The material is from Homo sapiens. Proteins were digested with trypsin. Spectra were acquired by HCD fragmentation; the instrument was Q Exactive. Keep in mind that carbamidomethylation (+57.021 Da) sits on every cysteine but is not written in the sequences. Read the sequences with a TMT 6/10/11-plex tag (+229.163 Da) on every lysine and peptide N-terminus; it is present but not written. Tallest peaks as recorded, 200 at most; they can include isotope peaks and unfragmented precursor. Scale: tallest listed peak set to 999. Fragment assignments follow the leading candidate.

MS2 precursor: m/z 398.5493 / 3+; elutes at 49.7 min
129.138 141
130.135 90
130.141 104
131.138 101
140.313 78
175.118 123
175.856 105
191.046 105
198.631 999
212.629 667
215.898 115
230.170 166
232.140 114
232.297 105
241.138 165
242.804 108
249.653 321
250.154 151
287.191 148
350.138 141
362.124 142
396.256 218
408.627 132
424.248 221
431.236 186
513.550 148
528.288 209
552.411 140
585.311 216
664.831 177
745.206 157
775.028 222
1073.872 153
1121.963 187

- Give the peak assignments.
  y(1) +R 175.118, y(2) +G 232.140, y(4) +AQ 431.236, y(5) +P 528.288, y(6) +G 585.311, b(1) +G 287.191, b(2) +H 424.248, b(2)(2+) 212.629, b(3)(2+) +G 241.138, a(2) 396.256, intact tag 230.170, reporter 129.138, reporter 130.135, reporter 130.141, reporter 131.138

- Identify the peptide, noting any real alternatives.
  GHGQGPAQGR, high, 99%